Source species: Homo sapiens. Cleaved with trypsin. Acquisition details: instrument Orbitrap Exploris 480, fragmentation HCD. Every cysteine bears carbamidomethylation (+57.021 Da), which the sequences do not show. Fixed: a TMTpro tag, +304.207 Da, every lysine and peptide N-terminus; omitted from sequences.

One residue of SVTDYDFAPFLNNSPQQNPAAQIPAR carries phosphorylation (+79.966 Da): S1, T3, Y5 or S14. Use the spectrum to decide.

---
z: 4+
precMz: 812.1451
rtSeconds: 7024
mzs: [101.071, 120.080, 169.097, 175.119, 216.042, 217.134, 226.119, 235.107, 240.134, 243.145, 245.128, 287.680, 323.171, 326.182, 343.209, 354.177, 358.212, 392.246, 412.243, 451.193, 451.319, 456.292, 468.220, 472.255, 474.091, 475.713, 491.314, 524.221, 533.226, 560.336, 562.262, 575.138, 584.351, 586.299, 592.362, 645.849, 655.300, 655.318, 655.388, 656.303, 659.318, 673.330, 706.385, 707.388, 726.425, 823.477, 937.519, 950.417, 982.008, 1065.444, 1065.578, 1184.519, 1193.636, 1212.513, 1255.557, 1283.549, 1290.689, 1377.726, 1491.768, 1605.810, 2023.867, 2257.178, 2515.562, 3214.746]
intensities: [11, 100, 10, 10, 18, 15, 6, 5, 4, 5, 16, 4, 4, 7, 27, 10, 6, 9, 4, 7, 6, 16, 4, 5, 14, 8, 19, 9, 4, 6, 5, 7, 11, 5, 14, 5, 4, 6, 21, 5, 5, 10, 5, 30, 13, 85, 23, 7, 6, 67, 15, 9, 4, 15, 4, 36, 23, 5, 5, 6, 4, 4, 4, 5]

Y5 bears the modification, and the peptide is SVTDY(+79.97)DFAPFLNNSPQQNPAAQIPAR. The observation of b_3 at 592.362 and b_4 at 707.388 is consistent with Y5 and inconsistent with T3. When tested against b_2 at 491.314, b_3 at 592.362 and b_4 at 707.388, the placement at Y5 holds and the placement at S1 does not. The ions b_6 at 1065.444, b_7 at 1212.513 and b_8 at 1283.549 fit Y5 and not S14.

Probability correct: 0.99
Identified fragments: immonium Q at 101.071, immonium F at 120.080, internal-AP at 169.097, y_1 at 175.119, immonium Y(ph) at 216.042, internal-PF-28 at 217.134, internal-PQ at 226.119, internal-PAA at 240.134, internal-PF at 245.128, y_3-17 at 326.182, y_3 at 343.209, internal-PQQ at 354.177, internal-PFL at 358.212, b_1 at 392.246, y_8^2 at 412.243, y_4 at 456.292, internal-PQQN at 468.220, internal-PFLN at 472.255, internal-DY(+79.97)D at 474.091, b_2 at 491.314, internal-TDY(+79.97)D at 575.138, y_5 at 584.351, internal-PFLNN at 586.299, b_3 at 592.362, y_12^2 at 645.849, y_6 at 655.388, internal-PFLNNS at 673.330, b_4 at 707.388, y_7 at 726.425, y_8 at 823.477, y_9 at 937.519, b_5 at 950.417, y_18^2 at 982.008, b_6 at 1065.444, y_10 at 1065.578, a_7 at 1184.519, y_11 at 1193.636, b_7 at 1212.513, a_8 at 1255.557, b_8 at 1283.549, y_12 at 1290.689, y_13 at 1377.726, y_14 at 1491.768, y_15 at 1605.810